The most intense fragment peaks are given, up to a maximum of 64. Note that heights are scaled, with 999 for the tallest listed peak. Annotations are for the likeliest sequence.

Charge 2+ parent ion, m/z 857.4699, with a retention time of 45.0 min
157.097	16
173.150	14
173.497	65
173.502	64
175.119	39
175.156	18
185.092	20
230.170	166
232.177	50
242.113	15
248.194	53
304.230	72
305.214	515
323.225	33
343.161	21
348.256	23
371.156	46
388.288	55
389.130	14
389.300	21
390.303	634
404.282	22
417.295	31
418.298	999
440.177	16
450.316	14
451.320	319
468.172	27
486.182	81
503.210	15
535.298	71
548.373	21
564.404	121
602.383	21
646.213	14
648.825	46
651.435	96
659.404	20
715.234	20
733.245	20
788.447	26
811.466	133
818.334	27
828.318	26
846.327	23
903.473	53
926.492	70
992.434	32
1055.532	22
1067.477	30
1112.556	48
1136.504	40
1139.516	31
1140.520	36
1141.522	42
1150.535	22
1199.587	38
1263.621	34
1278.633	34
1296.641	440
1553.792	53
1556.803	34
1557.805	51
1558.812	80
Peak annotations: {"451.320": "y1", "564.404": "y2", "651.435": "y3", "811.466": "y4", "926.492": "y5", "1055.532": "y6", "1112.556": "y7", "1199.587": "y8", "1296.641": "y9", "648.825": "y9++", "418.298": "b1", "602.383": "b3", "659.404": "b4", "788.447": "b5", "903.473": "b6", "1150.535": "b8", "1263.621": "b9", "1278.633": "y9-H2O", "390.303": "a1", "157.097": "internal PS-CO", "185.092": "internal PS", "242.113": "internal PSG", "371.156": "internal PSGE", "389.130": "internal SGED", "486.182": "internal PSGED", "646.213": "internal PSGEDC[+57.0215]", "305.214": "cleaved tag"}
Peptide matches:
* [+304.2071]-IPSGEDC[+57.0215]SLK[+304.2071] - 99%
Modifications: a TMTpro tag on the N-terminus, carbamidomethylation on C7 and a TMTpro tag on K10
Formula: C61[13C]14H126N14[15N]4O24S
Monoisotopic mass: 1712.9264 Da
Share of listed intensity explained: 73%
Cleavages seen: 9 of 9
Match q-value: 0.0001
Protein match: Protein SGT1 homolog (Sugt1, B0BN85)
Organism: Rattus norvegicus
Observed mass: 1712.925 Da
Residues whose order the peaks leave open: none

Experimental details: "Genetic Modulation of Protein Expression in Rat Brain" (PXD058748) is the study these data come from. organism=Rattus norvegicus. Sample conditions: material: whole brain. Digestion protease: trypsin. MS2 spectra: HCD, acquired on Orbitrap Fusion.